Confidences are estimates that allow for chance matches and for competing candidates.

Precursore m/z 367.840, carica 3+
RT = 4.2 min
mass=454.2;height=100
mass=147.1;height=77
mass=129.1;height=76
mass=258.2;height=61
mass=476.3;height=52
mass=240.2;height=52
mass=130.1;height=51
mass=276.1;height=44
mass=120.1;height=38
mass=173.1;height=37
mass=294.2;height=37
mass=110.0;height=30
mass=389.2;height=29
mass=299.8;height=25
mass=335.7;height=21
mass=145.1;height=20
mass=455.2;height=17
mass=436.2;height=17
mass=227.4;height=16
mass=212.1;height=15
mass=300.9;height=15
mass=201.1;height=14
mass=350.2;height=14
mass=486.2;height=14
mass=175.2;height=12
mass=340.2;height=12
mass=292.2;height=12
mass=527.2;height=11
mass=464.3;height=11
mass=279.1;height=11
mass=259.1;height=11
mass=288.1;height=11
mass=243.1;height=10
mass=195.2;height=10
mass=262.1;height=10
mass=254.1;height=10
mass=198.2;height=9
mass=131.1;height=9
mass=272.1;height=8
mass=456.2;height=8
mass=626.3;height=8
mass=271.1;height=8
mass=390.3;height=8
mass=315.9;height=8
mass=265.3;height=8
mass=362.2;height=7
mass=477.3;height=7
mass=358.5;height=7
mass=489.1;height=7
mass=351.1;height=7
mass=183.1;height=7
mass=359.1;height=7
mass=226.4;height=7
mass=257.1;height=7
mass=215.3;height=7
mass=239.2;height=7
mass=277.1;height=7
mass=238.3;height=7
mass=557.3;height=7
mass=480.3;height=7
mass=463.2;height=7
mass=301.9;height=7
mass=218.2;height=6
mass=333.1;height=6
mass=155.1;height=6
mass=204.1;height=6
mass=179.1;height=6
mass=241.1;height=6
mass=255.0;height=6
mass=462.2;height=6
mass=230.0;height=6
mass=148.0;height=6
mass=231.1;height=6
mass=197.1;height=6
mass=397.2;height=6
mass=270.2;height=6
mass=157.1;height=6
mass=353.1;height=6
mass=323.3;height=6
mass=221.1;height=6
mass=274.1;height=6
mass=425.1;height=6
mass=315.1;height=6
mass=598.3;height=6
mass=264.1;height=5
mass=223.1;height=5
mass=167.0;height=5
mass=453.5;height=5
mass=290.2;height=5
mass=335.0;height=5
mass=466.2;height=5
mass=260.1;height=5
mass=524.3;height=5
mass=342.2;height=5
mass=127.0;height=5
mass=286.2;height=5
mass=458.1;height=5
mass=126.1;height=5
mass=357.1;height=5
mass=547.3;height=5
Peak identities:
147.1: y1
294.2: y2
129.1: y1-H2O
243.1: b2-NH3
212.1: y3++ or b3++
340.2: y5++ or b5++
Candidate: QMYKQEM[+15.9949]K
Probability correct: 50%
Could also be: QM[+15.9949]YKQEMK 35%
These differ only in where the modification sits.
Source protein: Zinc finger protein 425 (ZNF425, Q6IV72)

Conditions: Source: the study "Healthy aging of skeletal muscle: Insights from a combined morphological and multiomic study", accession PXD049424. The sample was prepared from Homo sapiens. Conditions of this sample: material: skeletal muscle biopsy; clinical group: healthy (no neuromuscular disorder); extract: whole tissue protein lysate, tryptic digest. Cleaved with trypsin. Instrument: Orbitrap Fusion Lumos; fragmentation: HCD. Fragments were measured at unit resolution, so match them within 0.5 m/z.